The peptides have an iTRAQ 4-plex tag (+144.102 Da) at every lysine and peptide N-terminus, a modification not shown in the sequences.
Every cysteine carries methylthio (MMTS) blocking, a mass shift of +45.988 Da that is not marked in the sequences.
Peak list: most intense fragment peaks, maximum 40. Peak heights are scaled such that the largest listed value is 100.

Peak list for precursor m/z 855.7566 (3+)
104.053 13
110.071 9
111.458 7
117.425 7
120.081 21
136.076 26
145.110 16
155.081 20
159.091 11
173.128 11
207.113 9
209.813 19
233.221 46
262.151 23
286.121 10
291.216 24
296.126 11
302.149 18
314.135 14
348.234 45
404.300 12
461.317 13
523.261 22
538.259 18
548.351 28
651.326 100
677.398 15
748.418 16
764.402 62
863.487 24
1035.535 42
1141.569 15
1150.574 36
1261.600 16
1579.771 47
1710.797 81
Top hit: SAGYQLPESLSFDDYAESLGK
Confidence: 0.99
Modified residues: only the fixed ones
Molecular formula: C109[13C]6H173N25[15N]2O39
Monoisotopic mass: 2564.2526 Da
Precursor mass error: -1.8 ppm
Explained intensity: 46%
Bonds covered: 10 of 20
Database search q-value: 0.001
Neutral mass: 2564.248 Da
Explained peaks:
mz,ion
120.08,immonium F
136.08,immonium Y
145.11,tag ion
291.22,y1
314.14,internal-PES
348.23,y2
461.32,y3
523.26,b4
548.35,y4
651.33,b5
677.40,y5
748.42,y6
764.40,b6
1141.57,y9

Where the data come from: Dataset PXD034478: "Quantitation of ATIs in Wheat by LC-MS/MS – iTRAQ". Species in the dataset: Triticum aestivum and Triticum turgidum subsp. durum. The sample: material: wholemeal flour (grain); extract: total extractable protein (50% 1-propanol, Tris-HCl, DTT), tryptic peptides; itraq mix: control cultivar (114, 116) and ATI-silenced line (115, 117). The proteins had been digested by trypsin. Spectrometer: Q Exactive HF.